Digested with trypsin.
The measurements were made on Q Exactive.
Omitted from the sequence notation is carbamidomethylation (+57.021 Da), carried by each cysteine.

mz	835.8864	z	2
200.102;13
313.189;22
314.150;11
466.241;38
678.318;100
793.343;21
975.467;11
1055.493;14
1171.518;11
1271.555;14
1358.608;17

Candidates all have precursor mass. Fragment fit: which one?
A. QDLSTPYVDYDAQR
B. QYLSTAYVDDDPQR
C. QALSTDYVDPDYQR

C, that is, QALSTDYVDPDYQR.

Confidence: high, 99%
Ion assignments:
200.10  b2
313.19  b3
466.24  y3
678.32  y5
793.34  y6
1055.49  y8
1271.56  y10
1358.61  y11